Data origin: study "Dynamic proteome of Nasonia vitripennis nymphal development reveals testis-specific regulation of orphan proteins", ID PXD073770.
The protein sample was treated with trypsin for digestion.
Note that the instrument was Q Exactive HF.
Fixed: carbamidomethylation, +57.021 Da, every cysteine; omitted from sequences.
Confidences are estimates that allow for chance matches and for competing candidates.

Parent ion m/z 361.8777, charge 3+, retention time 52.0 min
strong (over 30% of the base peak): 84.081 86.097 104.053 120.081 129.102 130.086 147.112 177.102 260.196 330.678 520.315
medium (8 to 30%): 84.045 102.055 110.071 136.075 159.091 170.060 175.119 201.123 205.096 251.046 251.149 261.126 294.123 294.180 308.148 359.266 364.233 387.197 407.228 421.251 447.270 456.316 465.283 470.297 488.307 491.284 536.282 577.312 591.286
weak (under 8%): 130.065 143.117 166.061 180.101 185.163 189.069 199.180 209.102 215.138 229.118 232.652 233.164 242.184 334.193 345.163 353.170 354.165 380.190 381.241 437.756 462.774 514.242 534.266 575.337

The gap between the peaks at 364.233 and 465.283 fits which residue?
The gap equals 101.050 and corresponds to threonine (T), which has a residue mass of 101.048.

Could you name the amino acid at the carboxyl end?
That is lysine (K).

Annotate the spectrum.
86.097 (imm(L/I)), 147.112 (y1), 104.053 (imm(M)), 129.102 (y1-H2O), 84.081 (imm(K-NH3)), 260.196 (y2), 130.086 (y1-NH3), 110.071 (imm(H)), 251.149 (b2), 102.055 (imm(E)), 488.307 (y4), 465.283 (b4), 364.233 (b3), 84.045 (imm(E-H2O)), 470.297 (y4-H2O), 359.266 (y3), 447.270 (b4-H2O), 242.184 (y2-H2O)

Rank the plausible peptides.
LHLTMEVLK
Conf.: confident
Could also be: none found

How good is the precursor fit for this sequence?
A theoretical m/z of 361.8792 puts the error at -4.2 ppm.

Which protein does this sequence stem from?
PDZ domain-containing protein (A0A7M7M261), residues 63 to 71; the same sequence is also encoded elsewhere (other genes: 1).

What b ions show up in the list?
b2, b3 and b4.